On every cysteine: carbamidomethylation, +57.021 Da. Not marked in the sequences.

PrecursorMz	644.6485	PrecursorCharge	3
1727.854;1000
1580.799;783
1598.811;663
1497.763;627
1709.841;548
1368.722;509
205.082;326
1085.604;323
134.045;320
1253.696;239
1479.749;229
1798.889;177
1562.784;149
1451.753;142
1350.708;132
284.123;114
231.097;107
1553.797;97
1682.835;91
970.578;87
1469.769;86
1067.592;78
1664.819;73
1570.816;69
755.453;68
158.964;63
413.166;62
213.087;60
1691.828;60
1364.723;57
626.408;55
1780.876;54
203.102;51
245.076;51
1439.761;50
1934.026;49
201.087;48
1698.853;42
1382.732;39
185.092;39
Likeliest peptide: VRKNKESKDPADETEAD
Match confidence: confident, 99%
Formula: C78H130N24O33 | Matched intensity: 88% | Cleavages seen: 10 of 16 | Protein match: Stathmin (STMN1, P16949) | Measured neutral mass: 1930.924 Da
Matched peaks: 134.045 y1; 185.092 int. DP-CO; 201.087 int. EA; 203.102 int. ET-CO; 205.082 y2; 213.087 int. DP; 231.097 int. ET; 245.076 int. DE; 284.123 int. DPA; 413.166 int. PADE; 626.408 b5; 755.453 b6; 970.578 b8; 1067.592 b9-H2O; 1085.604 b9; 1253.696 b11; 1350.708 b12-H2O; 1368.722 b12; 1469.769 a13; 1479.749 b13-H2O; 1497.763 b13; 1570.816 a14; 1580.799 b14-H2O; 1598.811 b14; 1709.841 b15-H2O; 1727.854 b15; 1780.876 b16-H2O; 1798.889 b16

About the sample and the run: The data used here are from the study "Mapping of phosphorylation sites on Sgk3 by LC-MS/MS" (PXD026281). The origin of the sample is Homo sapiens. Conditions of this sample: strain: HEK 293T cells (expression host); material: purified recombinant Sgk3 protein; extract: GluC digest. The protease used was Glu-C. The instrument used was Q Exactive. Processing: isotope clusters collapsed and converted to charge 1; other peaks left as measured.